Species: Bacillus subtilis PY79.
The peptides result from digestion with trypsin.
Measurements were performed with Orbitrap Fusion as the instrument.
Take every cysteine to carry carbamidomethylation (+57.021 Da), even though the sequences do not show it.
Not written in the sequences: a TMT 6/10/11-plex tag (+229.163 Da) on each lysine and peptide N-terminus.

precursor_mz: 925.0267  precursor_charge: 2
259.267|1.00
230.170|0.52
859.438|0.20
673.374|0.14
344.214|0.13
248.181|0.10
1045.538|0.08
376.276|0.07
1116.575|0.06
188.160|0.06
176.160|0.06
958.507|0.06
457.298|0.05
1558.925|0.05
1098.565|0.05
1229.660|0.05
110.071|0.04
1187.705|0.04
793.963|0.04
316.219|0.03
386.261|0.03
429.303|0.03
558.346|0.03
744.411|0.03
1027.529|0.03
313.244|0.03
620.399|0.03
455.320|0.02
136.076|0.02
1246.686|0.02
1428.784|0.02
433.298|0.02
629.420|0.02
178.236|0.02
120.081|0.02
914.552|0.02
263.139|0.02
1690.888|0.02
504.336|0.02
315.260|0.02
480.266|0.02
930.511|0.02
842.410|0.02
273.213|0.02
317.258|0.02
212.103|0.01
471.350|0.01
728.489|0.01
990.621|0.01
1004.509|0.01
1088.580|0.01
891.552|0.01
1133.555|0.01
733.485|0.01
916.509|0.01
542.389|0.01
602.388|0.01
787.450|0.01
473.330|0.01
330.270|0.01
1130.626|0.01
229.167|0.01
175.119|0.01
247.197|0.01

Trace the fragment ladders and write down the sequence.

The precursor appears at m/z 925.0267 with charge 2+; its neutral mass is 1848.039 Da.

Stepping through the y ions from the C-terminus, beginning from water plus a proton (19.018):
y2 263.139: +244.121 = maybe F + P, or L/I + M; order not shown
y3 620.399: +357.260 = K(+229.16)
y4 733.485: +113.086 = L/I
y6 891.552: +158.067 = maybe A + S, or G + T; order not shown
y7 990.621: +99.069 = V
Going from the last y ion to the whole peptide (MH+): 858.43 = unidentified residues

The b-ion series, read from the N-terminus, with a start of 1.007 (one proton):
b1 344.214: +343.207 = N with the terminal +229.16
b2 457.298: +113.084 = L/I
b3 558.346: +101.048 = T
b4 673.374: +115.028 = D
b5 744.411: +71.037 = A
b6 859.438: +115.027 = D
b7 958.507: +99.069 = V
b8 1045.538: +87.031 = S
b9 1116.575: +71.037 = A
b10 1229.660: +113.085 = L/I
What remains between the final b ion and the whole peptide (MH+, less water)? 601.38 = unidentified residues

What the steps support is NLTDADVSALK<gap 244.121>; they leave the rest open. L = Leu or Ile.

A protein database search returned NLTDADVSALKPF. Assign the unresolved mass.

The gap of 244.121 is PF, calculated 244.121.
Calculated mass 1848.040 Da; observed 1848.039 Da.

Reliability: firm
Marked peaks: immonium F 120.08; whole tag 230.17; y(2) 263.14; a(1) 316.22; b(1) 344.21; a(2) 429.30; b(2) 457.30; internal ALK 542.39; b(3) 558.35; y(3)-H2O 602.39; y(3) 620.40; internal SALK 629.42; b(4) 673.37; y(4) 733.49; b(5) 744.41; b(11)^2 793.96; b(6)-NH3 842.41; b(6) 859.44; y(6) 891.55; prec-NH3^2 916.51; a(7) 930.51; b(7) 958.51; y(7) 990.62; b(8)-H2O 1027.53; b(8) 1045.54; a(9) 1088.58; b(9)-H2O 1098.57; b(9) 1116.58; b(10) 1229.66